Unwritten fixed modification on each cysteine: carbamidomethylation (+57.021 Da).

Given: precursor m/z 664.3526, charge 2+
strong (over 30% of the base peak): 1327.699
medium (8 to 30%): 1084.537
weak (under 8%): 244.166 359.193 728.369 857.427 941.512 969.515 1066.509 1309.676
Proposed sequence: RIQSQDQIDPK [highly likely]
Modifications: none | Chemical formula: C55H94N18O20 | Calculated mass: 1326.6892 Da | Error: +1.1 ppm | Bond coverage: 3 of 10 | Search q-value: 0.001 | Measured neutral mass: 1326.691 Da | Termini: one end was not made by the enzyme | Order not fixed by the main ion series: R1-D6, Q7-I8, P10-K11
Assigned peaks:
244.166  y2
359.193  y3
728.369  b6
969.515  b8
1084.537  b9
941.512  a8
1327.699  prec

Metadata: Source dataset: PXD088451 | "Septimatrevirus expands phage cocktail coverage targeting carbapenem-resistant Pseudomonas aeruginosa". Septimatrevirus and Pbunavirus phages were isolated and characterized for host range against carbapenem-resistant Pseudomonas aeruginosa, cytotoxicity and cocktail stability. Proteomics was used to characterize a purified phage preparation (virion proteins); a single run is deposited. Proteins were subjected to digestion with trypsin. Which instrument? timsTOF HT.